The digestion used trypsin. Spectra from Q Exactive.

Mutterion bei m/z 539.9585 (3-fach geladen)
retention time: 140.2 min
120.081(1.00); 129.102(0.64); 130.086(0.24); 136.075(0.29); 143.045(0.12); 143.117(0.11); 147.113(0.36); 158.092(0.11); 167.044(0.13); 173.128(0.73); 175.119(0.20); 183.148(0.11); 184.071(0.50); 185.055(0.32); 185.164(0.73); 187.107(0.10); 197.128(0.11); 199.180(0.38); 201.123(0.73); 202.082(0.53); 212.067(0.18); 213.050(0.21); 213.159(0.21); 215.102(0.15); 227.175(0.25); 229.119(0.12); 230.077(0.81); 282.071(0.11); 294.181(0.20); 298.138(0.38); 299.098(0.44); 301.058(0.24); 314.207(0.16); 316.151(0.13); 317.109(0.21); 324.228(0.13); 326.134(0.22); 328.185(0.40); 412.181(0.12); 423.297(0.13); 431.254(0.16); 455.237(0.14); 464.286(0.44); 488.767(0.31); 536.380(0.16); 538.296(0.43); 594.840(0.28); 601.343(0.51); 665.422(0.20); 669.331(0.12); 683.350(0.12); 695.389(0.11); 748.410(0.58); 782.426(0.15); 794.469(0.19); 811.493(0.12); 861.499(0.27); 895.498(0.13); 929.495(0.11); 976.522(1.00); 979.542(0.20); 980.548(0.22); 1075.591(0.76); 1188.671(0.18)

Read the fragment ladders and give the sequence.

The uncharged mass of the precursor at m/z 539.9585 (3+) is 1616.854 Da.

y series from the C-terminal end, starting value H2O + H+ (19.018):
y1 147.113: +128.095 = K
y2 294.181: +147.068 = F
y4 464.286: +170.105 = a gap (could be A + V, or G + L/I, in either order)
y5 601.343: +137.057 = H
y6 748.410: +147.067 = F
y7 861.499: +113.089 = L/I
y8 976.522: +115.023 = D
y9 1075.591: +99.069 = V
y10 1188.671: +113.080 = L/I
Last y -> MH+ (whole peptide): 429.19 = residues left unassigned

Reading from the N-terminal end, the b series starts at a proton (1.007):
b2 230.077: +229.070 = a gap (could be D + N, in either order)
b3 317.109: +87.032 = S

Across the two ladders, b 317.109 to the complement of y 1188.671: 113.09 = L/I

That gives {229.070}SLLVDLFH{170.105}FK; these steps do not settle the rest. Mass does not tell L from I, so L stands for either.

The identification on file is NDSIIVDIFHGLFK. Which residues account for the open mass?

- ND: calculated 229.070, observed 229.070
- GL: calculated 170.106, observed 170.105
Total: 1616.856 Da calculated, 1616.854 Da from the precursor.

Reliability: 99%
Identified fragments: 147.11 y1, 294.18 y2, 464.29 y4, 601.34 y5, 748.41 y6, 861.50 y7, 431.25 y7(2+), 976.52 y8, 488.77 y8(2+), 1075.59 y9, 538.30 y9(2+), 1188.67 y10, 594.84 y10(2+), 230.08 b2, 317.11 b3, 129.10 y1-H2O, 130.09 y1-NH3, 212.07 b2-H2O, 213.05 b2-NH3, 299.10 b3-H2O, 412.18 b4-H2O, 202.08 a2, 173.13 internal SI-CO, 185.16 internal IV-CO, 187.11 internal VD-CO, 199.18 internal II-CO, 201.12 internal SI, 213.16 internal IV, 215.10 internal VD, 227.18 internal II, 229.12 internal DI, 298.14 internal DSI-H2O, 314.21 internal SII, 316.15 internal DSI, 328.19 internal IVD, 455.24 internal IFHG, 120.08 imm. F